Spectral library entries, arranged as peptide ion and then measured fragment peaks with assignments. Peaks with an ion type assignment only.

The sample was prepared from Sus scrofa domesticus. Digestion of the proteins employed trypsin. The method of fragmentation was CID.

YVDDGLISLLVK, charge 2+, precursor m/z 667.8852
72.081/19.0 <Imm-V> | 84.080/5.0 <Imm-K-NH3> | 86.095/7.1 <Imm-L/I> | 130.085/1.7 <y_1-NH3>
136.075/83.5 <Imm-Y> | 147.111/8.4 <y_1> | 235.144/100.0 <a_2> | 246.180/5.7 <y_2>
263.137/22.9 <b_2> | 286.136/3.2 <internal DGL> | 296.197/1.9 <internal LIS-H2O> | 314.209/4.1 <internal LIS>
330.127/1.9 <internal VDD> | 359.262/7.1 <y_3> | 378.162/6.8 <b_3> | 399.224/1.5 <internal DGLI>
401.167/2.7 <internal DDGL> | 472.348/3.1 <y_4> | 493.193/2.4 <b_4> | 559.382/10.3 <y_5>
635.301/1.4 <a_6> | 658.878/1.4 <precursor-H2O++> | 663.292/3.7 <b_6> | 672.467/13.5 <y_6>
776.385/1.3 <b_7> | 785.545/3.0 <y_7> | 842.569/8.4 <y_8> | 957.599/7.3 <y_9>
1054.613/1.8 <y_10-H2O> | 1072.627/36.8 <y_10> | 1171.682/2.2 <y_11> | 1172.694/2.5 <y_11 isotope>
Assignment confidence: secure